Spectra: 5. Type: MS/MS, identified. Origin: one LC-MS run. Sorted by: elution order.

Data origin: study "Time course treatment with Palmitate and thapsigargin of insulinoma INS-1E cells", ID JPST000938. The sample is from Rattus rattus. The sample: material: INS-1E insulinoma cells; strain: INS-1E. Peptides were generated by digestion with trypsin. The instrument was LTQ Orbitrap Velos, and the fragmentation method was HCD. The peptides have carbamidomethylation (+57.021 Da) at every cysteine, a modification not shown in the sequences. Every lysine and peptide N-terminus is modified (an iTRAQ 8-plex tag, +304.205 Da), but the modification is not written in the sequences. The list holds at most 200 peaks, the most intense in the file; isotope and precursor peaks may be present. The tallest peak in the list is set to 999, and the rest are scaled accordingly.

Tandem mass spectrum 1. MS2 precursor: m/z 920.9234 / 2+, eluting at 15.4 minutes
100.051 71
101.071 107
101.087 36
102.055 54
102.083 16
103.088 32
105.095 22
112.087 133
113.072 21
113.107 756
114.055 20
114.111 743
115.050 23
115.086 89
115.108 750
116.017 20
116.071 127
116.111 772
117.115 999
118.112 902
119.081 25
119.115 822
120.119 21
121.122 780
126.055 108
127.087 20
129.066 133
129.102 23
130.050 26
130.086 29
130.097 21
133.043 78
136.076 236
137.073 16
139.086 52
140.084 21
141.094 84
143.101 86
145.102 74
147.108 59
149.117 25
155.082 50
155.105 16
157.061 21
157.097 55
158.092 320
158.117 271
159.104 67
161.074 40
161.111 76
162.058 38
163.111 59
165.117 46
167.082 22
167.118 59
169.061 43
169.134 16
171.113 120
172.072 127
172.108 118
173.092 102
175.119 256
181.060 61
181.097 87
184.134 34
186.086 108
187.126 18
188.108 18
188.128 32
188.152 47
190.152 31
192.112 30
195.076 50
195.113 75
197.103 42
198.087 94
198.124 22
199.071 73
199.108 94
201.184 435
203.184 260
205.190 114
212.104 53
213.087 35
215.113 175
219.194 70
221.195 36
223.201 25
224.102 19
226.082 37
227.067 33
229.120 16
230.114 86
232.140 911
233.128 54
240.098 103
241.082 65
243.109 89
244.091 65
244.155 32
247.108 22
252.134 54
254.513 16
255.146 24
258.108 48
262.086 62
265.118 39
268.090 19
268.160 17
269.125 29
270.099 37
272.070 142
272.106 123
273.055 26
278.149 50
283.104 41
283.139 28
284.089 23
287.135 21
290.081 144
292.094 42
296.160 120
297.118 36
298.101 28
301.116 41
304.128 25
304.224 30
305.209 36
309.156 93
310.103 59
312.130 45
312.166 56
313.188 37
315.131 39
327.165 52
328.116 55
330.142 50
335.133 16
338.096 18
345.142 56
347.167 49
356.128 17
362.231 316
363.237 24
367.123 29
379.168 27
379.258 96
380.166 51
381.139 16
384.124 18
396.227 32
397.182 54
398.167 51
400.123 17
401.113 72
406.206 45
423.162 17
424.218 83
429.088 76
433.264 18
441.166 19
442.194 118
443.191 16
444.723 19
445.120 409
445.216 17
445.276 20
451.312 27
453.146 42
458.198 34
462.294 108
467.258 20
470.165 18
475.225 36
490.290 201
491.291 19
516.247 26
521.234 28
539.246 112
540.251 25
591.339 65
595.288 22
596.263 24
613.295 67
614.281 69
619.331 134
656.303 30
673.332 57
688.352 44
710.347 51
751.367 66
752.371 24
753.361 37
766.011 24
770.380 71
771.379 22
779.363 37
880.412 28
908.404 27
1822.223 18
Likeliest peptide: GQECEYPPTQDGR - 0.99
Formula: C69[13C]7H117N22[15N]O28S | Calculated mass: 1839.8364 Da | Mass error: -2.3 ppm | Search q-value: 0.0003
Peaks accounted for:
m/z 101.071: immonium Q
m/z 102.055: immonium E
m/z 112.087: immonium R-NH3
m/z 113.107: reporter ion
m/z 114.111: reporter ion
m/z 115.108: reporter ion
m/z 116.111: reporter ion
m/z 117.115: reporter ion
m/z 118.112: reporter ion
m/z 119.115: reporter ion
m/z 120.119: reporter ion
m/z 121.122: reporter ion
m/z 133.043: immonium C(cam)
m/z 136.076: immonium Y
m/z 158.092: y1-NH3+
m/z 175.119: y1+
m/z 215.113: y2-NH3+
m/z 232.140: y2+
m/z 278.149: int PPT-H2O
m/z 296.160: int PPT
m/z 301.116: int QDG
m/z 305.209: whole tag
m/z 309.156: int PTQ-H2O
m/z 327.165: int PTQ
m/z 330.142: y3-NH3+
m/z 345.142: int TQD
m/z 347.167: y3+
m/z 362.231: b1+
m/z 363.237: b1+ iso1
m/z 424.218: int PPTQ
m/z 442.194: int PTQD
m/z 443.191: int PTQD iso1
m/z 453.146: int CEY
m/z 458.198: y4-NH3+
m/z 462.294: a2+
m/z 475.225: y4+
m/z 490.290: b2+
m/z 491.291: b2+ iso1
m/z 539.246: int PPTQD
m/z 540.251: int PPTQD iso1
m/z 591.339: a3+
m/z 596.263: int PPTQDG
m/z 619.331: b3+
m/z 656.303: y6-NH3+
m/z 673.332: y6+
m/z 751.367: a4+
m/z 752.371: a4+ iso1
m/z 753.361: y7-NH3+
m/z 770.380: y7+
m/z 771.379: y7+ iso1
m/z 779.363: b4+
m/z 880.412: a5+
m/z 908.404: b5+

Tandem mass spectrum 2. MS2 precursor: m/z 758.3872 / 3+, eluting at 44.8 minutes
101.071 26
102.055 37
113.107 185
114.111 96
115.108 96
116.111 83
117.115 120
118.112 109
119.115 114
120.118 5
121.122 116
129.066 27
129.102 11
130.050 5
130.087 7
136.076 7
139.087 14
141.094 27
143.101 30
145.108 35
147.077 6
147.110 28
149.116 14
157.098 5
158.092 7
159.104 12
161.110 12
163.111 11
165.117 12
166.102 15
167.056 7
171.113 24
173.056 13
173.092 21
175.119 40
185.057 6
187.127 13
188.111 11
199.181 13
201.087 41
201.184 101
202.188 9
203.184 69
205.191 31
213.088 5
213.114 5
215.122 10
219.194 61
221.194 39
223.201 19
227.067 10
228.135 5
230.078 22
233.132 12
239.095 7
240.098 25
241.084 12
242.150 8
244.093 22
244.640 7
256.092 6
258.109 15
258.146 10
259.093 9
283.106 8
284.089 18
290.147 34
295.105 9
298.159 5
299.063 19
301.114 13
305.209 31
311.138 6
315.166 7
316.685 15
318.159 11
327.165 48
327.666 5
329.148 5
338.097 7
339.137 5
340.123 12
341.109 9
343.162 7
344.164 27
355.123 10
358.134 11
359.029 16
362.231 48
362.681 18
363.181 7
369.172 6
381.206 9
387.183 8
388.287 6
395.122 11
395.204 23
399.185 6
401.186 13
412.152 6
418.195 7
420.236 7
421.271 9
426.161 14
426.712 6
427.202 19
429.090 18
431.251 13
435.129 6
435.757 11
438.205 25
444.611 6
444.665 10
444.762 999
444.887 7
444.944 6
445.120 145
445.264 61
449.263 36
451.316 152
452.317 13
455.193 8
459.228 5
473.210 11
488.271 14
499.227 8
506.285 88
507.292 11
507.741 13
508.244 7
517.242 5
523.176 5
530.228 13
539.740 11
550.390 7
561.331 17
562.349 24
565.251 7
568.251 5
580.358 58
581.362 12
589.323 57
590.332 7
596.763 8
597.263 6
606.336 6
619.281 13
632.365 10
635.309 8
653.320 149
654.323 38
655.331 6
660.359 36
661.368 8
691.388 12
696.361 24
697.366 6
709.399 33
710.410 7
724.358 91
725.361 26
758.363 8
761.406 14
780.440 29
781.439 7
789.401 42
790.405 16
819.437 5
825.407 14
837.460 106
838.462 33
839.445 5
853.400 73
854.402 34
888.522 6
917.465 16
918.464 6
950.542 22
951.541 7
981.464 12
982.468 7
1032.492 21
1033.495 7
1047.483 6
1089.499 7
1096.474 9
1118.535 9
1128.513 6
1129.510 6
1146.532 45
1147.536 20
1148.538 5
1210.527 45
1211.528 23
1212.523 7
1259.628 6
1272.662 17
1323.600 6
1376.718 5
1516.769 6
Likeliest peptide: GSGM(+15.99)AEQDGGLIGAEEK - 0.99
Formula: C80[13C]14H157N25[15N]2O35S | Calculated mass: 2272.1466 Da | Mass error: -3.0 ppm | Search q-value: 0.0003
Peaks accounted for:
m/z 101.071: immonium Q
m/z 102.055: immonium E
m/z 113.107: reporter ion
m/z 114.111: reporter ion
m/z 115.108: reporter ion
m/z 116.111: reporter ion
m/z 117.115: reporter ion
m/z 118.112: reporter ion
m/z 119.115: reporter ion
m/z 120.118: reporter ion
m/z 121.122: reporter ion
m/z 228.135: int GGL
m/z 230.078: int DGG
m/z 240.098: int GAE-H2O
m/z 242.150: int IGA
m/z 258.109: int GAE
m/z 301.114: int QDG
m/z 305.209: whole tag
m/z 311.138: int AEQ-H2O
m/z 329.148: int AEQ
m/z 343.162: int DGGL
m/z 358.134: int QDGG
m/z 362.231: b1+
m/z 421.271: a2+
m/z 431.251: b2-H2O+
m/z 449.263: b2+
m/z 451.316: y1+
m/z 452.317: y1+ iso1
m/z 488.271: b3-H2O+
m/z 506.285: b3+
m/z 507.292: b3+ iso1
m/z 562.349: y2-H2O+
m/z 580.358: y2+
m/z 581.362: y2+ iso1
m/z 589.323: b4-CH4SO+
m/z 590.332: b4-CH4SO+ iso1
m/z 635.309: b4-H2O+
m/z 653.320: b4+
m/z 654.323: b4+ iso1
m/z 655.331: b4+ iso2
m/z 660.359: b5-CH4SO+
m/z 661.368: b5-CH4SO+ iso1
m/z 691.388: y3-H2O+
m/z 696.361: a5+
m/z 697.366: a5+ iso1
m/z 709.399: y3+
m/z 710.410: y3+ iso1
m/z 724.358: b5+
m/z 725.361: b5+ iso1
m/z 780.440: y4+
m/z 781.439: y4+ iso1
m/z 789.401: b6-CH4SO+
m/z 790.405: b6-CH4SO+ iso1
m/z 825.407: a6+
m/z 837.460: y5+
m/z 838.462: y5+ iso1
m/z 853.400: b6+
m/z 854.402: b6+ iso1
m/z 917.465: b7-CH4SO+
m/z 918.464: b7-CH4SO+ iso1
m/z 950.542: y6+
m/z 951.541: y6+ iso1
m/z 981.464: b7+
m/z 982.468: b7+ iso1
m/z 1032.492: b8-CH4SO+
m/z 1033.495: b8-CH4SO+ iso1
m/z 1089.499: b9-CH4SO+
m/z 1096.474: b8+
m/z 1146.532: b10-CH4SO+
m/z 1147.536: b10-CH4SO+ iso1
m/z 1148.538: b10-CH4SO+ iso2
m/z 1210.527: b10+
m/z 1211.528: b10+ iso1
m/z 1212.523: b10+ iso2
m/z 1259.628: b11-CH4SO+
m/z 1323.600: b11+

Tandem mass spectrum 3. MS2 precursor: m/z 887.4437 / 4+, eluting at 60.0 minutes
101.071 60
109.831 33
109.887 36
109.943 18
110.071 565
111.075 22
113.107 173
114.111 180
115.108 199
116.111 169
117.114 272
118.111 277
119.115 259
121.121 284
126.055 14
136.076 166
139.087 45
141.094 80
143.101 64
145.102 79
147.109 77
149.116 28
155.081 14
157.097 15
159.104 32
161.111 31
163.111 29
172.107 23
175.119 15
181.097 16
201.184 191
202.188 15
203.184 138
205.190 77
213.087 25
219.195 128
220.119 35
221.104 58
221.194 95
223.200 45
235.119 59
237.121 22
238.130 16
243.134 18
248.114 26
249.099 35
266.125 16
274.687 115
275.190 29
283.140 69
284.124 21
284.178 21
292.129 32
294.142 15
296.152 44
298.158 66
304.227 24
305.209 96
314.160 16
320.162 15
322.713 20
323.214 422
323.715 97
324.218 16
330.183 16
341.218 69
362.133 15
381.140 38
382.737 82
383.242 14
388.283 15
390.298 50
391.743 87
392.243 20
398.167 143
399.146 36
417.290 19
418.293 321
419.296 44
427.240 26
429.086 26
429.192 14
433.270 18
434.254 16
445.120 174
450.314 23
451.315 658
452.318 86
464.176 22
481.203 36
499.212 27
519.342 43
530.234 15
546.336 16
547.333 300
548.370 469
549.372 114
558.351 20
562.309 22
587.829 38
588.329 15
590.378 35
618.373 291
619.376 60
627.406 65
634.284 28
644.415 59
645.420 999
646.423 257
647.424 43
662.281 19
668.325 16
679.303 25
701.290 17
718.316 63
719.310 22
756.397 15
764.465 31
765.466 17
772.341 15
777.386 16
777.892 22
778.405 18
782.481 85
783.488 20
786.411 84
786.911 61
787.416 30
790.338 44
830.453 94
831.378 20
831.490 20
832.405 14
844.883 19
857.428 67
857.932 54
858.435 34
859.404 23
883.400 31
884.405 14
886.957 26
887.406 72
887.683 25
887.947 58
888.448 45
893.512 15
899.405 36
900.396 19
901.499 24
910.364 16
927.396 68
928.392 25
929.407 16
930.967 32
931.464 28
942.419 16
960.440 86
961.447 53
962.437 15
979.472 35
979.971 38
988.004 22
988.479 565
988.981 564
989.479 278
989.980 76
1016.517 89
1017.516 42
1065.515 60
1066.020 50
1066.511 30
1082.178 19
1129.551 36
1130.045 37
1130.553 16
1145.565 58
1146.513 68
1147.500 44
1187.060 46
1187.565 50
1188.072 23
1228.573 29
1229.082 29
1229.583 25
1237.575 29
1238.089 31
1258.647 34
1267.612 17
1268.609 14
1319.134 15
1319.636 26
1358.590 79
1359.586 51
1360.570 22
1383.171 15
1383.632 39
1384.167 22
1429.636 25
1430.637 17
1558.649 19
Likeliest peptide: LEAPDADELPRSDFDPGQDTYQHPPK - 0.99
Formula: C142[13C]14H236N40[15N]2O52 | Calculated mass: 3545.7524 Da | Mass error: -1.9 ppm | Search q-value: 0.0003
Peaks accounted for:
m/z 101.071: immonium Q
m/z 110.071: immonium H
m/z 111.075: immonium H iso1
m/z 113.107: reporter ion
m/z 114.111: reporter ion
m/z 115.108: reporter ion
m/z 116.111: reporter ion
m/z 117.114: reporter ion
m/z 118.111: reporter ion
m/z 119.115: reporter ion
m/z 121.121: reporter ion
m/z 136.076: immonium Y
m/z 155.081: int PG
m/z 213.087: int PD
m/z 235.119: int HP
m/z 238.130: int QH-CO
m/z 243.134: int EL
m/z 266.125: int QH
m/z 274.687: y2++
m/z 275.190: y2++ iso1
m/z 283.140: int PGQ
m/z 284.124: int APD
m/z 292.129: int YQ
m/z 305.209: whole tag
m/z 323.214: y3++
m/z 323.715: y3++ iso1
m/z 324.218: y3++ iso2
m/z 390.298: a1+
m/z 391.743: y4++
m/z 392.243: y4++ iso1
m/z 398.167: int DPGQ
m/z 399.146: int PDAD
m/z 418.293: b1+
m/z 419.296: b1+ iso1
m/z 429.192: int YQH
m/z 451.315: y1+
m/z 452.318: y1+ iso1
m/z 499.212: int PGQDT
m/z 519.342: a2+
m/z 530.234: int TYQH
m/z 547.333: b2+
m/z 548.370: y2+
m/z 549.372: y2+ iso1
m/z 587.829: y7++
m/z 588.329: y7++ iso1
m/z 590.378: a3+
m/z 618.373: b3+
m/z 619.376: b3+ iso1
m/z 627.406: y3-H2O+
m/z 645.420: y3+
m/z 646.423: y3+ iso1
m/z 647.424: y3+ iso2
m/z 662.281: int PGQDTY
m/z 718.316: int PRSDFD
m/z 719.310: int PRSDFD iso1
m/z 756.397: b11++
m/z 764.465: y4-H2O+
m/z 765.466: y4-H2O+ iso1
m/z 777.892: y11-NH3++
m/z 778.405: y11-NH3++ iso1
m/z 782.481: y4+
m/z 783.488: y4+ iso1
m/z 786.411: y11++
m/z 786.911: y11++ iso1
m/z 787.416: y11++ iso2
m/z 830.453: b5+
m/z 857.428: b13++
m/z 857.932: b13++ iso1
m/z 858.435: b13++ iso2
m/z 893.512: y5-NH3+
m/z 901.499: b6+
m/z 930.967: b14++
m/z 931.464: b14++ iso1
m/z 979.472: b15-H2O++
m/z 979.971: b15-H2O++ iso1
m/z 988.479: b15++
m/z 988.981: b15++ iso1
m/z 989.479: b15++ iso2
m/z 989.980: b15++ iso3
m/z 1016.517: b7+
m/z 1017.516: b7+ iso1
m/z 1065.515: b17++
m/z 1066.020: b17++ iso1
m/z 1066.511: b17++ iso2
m/z 1129.551: b18++
m/z 1130.045: b18++ iso1
m/z 1130.553: b18++ iso2
m/z 1145.565: b8+
m/z 1187.060: b19++
m/z 1187.565: b19++ iso1
m/z 1188.072: b19++ iso2
m/z 1228.573: b20-H2O++
m/z 1229.082: b20-H2O++ iso1
m/z 1229.583: b20-H2O++ iso2
m/z 1237.575: b20++
m/z 1238.089: b20++ iso1
m/z 1258.647: b9+
m/z 1319.134: b21++
m/z 1319.636: b21++ iso1

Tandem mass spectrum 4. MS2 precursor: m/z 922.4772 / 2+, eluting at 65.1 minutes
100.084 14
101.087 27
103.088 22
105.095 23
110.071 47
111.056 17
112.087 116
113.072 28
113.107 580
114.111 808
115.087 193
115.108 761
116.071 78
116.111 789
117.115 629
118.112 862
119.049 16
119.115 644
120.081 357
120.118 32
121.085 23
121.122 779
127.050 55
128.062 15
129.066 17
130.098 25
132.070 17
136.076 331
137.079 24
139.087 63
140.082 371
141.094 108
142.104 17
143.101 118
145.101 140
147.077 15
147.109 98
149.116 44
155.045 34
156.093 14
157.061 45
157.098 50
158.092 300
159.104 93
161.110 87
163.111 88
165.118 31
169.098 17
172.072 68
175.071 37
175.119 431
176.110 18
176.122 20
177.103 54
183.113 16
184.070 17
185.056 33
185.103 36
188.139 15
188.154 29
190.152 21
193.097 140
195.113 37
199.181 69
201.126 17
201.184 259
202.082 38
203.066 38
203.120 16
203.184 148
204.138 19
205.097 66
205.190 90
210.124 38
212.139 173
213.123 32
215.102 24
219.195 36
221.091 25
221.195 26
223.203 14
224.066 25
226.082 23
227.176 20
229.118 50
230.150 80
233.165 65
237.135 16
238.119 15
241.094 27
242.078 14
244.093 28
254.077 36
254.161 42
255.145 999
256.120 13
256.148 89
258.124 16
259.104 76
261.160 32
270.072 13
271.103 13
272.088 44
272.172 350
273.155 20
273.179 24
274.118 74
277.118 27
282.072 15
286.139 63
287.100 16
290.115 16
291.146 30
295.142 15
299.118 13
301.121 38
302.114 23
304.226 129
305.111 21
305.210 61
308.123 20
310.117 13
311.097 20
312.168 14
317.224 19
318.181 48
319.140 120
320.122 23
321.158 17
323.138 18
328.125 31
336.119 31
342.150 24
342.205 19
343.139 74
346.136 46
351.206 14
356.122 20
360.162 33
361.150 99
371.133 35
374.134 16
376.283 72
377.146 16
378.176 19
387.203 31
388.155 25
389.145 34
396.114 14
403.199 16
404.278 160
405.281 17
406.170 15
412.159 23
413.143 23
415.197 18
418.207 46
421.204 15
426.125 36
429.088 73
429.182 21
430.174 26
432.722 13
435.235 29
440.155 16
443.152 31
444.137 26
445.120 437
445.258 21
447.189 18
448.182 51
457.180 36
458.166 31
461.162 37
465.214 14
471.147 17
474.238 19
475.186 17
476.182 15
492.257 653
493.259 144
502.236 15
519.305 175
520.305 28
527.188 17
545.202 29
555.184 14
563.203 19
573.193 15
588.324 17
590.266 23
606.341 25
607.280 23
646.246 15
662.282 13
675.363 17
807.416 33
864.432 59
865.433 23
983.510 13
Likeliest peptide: VDSSNGFLIDGYPR - 0.99
Formula: C75[13C]7H126N21[15N]O26 | Calculated mass: 1842.9419 Da | Mass error: -1.1 ppm | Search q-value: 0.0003
Peaks accounted for:
m/z 112.087: immonium R-NH3
m/z 113.107: reporter ion
m/z 114.111: reporter ion
m/z 115.108: reporter ion
m/z 116.111: reporter ion
m/z 117.115: reporter ion
m/z 118.112: reporter ion
m/z 119.115: reporter ion
m/z 120.118: reporter ion
m/z 121.122: reporter ion
m/z 136.076: immonium Y
m/z 137.079: immonium Y iso1
m/z 158.092: y1-NH3+
m/z 175.119: y1+
m/z 176.122: y1+ iso1
m/z 241.094: int SNG-H2O
m/z 254.161: y2-H2O+
m/z 255.145: y2-NH3+
m/z 256.148: y2-NH3+ iso1
m/z 259.104: int SNG
m/z 272.172: y2+
m/z 273.179: y2+ iso1
m/z 286.139: int IDG
m/z 305.210: whole tag
m/z 318.181: int GFL
m/z 319.140: int NGF
m/z 336.119: int DGY
m/z 342.205: int LID
m/z 346.136: int SSNG
m/z 376.283: a1+
m/z 404.278: b1+
m/z 405.281: b1+ iso1
m/z 406.170: int SNGF
m/z 418.207: y3-NH3+
m/z 435.235: y3+
m/z 492.257: y4+
m/z 493.259: y4+ iso1
m/z 519.305: b2+
m/z 520.305: b2+ iso1
m/z 588.324: b3-H2O+
m/z 606.341: b3+
m/z 607.280: y5+
m/z 675.363: b4-H2O+
m/z 807.416: b5+
m/z 864.432: b6+
m/z 865.433: b6+ iso1

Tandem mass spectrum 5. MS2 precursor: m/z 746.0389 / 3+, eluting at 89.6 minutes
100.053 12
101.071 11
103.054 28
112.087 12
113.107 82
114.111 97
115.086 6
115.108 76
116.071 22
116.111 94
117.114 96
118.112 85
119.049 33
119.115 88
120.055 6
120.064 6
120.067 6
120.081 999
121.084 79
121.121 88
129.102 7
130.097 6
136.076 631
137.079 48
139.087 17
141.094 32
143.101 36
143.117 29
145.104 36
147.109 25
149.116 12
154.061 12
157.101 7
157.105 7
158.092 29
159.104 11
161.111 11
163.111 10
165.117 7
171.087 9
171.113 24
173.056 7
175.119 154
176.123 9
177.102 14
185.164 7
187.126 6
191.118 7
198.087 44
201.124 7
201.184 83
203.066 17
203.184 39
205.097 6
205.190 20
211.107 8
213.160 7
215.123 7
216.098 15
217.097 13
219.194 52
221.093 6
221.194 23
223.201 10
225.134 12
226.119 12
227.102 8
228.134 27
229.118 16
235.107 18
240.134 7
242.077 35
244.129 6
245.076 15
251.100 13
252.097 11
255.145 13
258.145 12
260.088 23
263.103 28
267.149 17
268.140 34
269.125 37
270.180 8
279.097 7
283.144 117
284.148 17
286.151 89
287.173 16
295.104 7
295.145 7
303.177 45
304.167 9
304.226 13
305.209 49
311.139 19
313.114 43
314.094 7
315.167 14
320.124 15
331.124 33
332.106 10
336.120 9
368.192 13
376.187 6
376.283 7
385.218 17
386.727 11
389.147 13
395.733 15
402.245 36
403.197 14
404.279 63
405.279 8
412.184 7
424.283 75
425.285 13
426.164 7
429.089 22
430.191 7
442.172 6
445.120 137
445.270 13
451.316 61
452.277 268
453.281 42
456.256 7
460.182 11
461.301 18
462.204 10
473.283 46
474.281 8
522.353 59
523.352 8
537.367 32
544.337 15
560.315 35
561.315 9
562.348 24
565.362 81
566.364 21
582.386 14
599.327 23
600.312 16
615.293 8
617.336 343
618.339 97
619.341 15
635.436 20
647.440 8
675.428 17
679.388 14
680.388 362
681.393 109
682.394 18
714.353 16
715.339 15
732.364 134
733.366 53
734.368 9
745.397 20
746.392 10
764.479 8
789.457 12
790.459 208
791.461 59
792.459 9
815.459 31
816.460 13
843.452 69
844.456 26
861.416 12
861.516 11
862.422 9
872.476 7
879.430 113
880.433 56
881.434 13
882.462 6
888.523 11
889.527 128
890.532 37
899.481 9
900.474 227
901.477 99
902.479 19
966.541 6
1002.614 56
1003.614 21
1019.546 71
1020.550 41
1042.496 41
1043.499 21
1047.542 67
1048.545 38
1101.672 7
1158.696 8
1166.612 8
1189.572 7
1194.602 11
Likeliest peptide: FLDYGFFYFDGSAVQR - 0.99
Formula: C101[13C]7H146N23[15N]O28 | Calculated mass: 2235.0944 Da | Mass error: +0.2 ppm | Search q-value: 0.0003
Peaks accounted for:
m/z 101.071: immonium Q
m/z 112.087: immonium R-NH3
m/z 113.107: reporter ion
m/z 114.111: reporter ion
m/z 115.108: reporter ion
m/z 116.111: reporter ion
m/z 117.114: reporter ion
m/z 118.112: reporter ion
m/z 119.115: reporter ion
m/z 121.121: reporter ion
m/z 136.076: immonium Y
m/z 137.079: immonium Y iso1
m/z 143.117: int AV-CO
m/z 157.105: y1-H2O+
m/z 158.092: y1-NH3+
m/z 171.113: int AV
m/z 173.056: int DG
m/z 175.119: y1+
m/z 176.123: y1+ iso1
m/z 177.102: int GF-CO
m/z 198.087: int GSA-H2O
m/z 201.124: int LD-CO
m/z 205.097: int GF
m/z 216.098: int GSA
m/z 221.093: int YG
m/z 228.134: int VQ
m/z 229.118: int LD
m/z 235.107: int FD-CO
m/z 240.134: int SAV-H2O
m/z 242.077: int DGS-H2O
m/z 251.100: int DY-CO
m/z 258.145: int SAV
m/z 260.088: int DGS
m/z 263.103: int FD
m/z 267.149: int FF-CO
m/z 279.097: int DY
m/z 283.144: int FY-CO
m/z 284.148: int FY-CO iso1
m/z 286.151: y2-NH3+
m/z 295.145: int FF
m/z 303.177: y2+
m/z 305.209: whole tag
m/z 311.139: int FY
m/z 315.167: int GSAV
m/z 320.124: int FDG
m/z 331.124: int DGSA
m/z 336.120: int DYG
m/z 385.218: y3-NH3+
m/z 402.245: y3+
m/z 424.283: a1+
m/z 425.285: a1+ iso1
m/z 426.164: int YFD
m/z 452.277: b1+
m/z 453.281: b1+ iso1
m/z 456.256: y4-NH3+
m/z 473.283: y4+
m/z 474.281: y4+ iso1
m/z 537.367: a2+
m/z 560.315: y5+
m/z 561.315: y5+ iso1
m/z 565.362: b2+
m/z 566.364: b2+ iso1
m/z 599.327: y6-H2O+
m/z 600.312: y6-NH3+
m/z 617.336: y6+
m/z 618.339: y6+ iso1
m/z 619.341: y6+ iso2
m/z 680.388: b3+
m/z 681.393: b3+ iso1
m/z 682.394: b3+ iso2
m/z 714.353: y7-H2O+
m/z 715.339: y7-NH3+
m/z 732.364: y7+
m/z 733.366: y7+ iso1
m/z 734.368: y7+ iso2
m/z 815.459: a4+
m/z 816.460: a4+ iso1
m/z 843.452: b4+
m/z 844.456: b4+ iso1
m/z 861.416: y8-H2O+
m/z 862.422: y8-H2O+ iso1
m/z 872.476: a5+
m/z 879.430: y8+
m/z 880.433: y8+ iso1
m/z 881.434: y8+ iso2
m/z 882.462: b5-H2O+
m/z 900.474: b5+
m/z 901.477: b5+ iso1
m/z 902.479: b5+ iso2
m/z 1019.546: a6+
m/z 1020.550: a6+ iso1
m/z 1042.496: y9+
m/z 1043.499: y9+ iso1
m/z 1047.542: b6+
m/z 1048.545: b6+ iso1
m/z 1166.612: a7+
m/z 1189.572: y10+
m/z 1194.602: b7+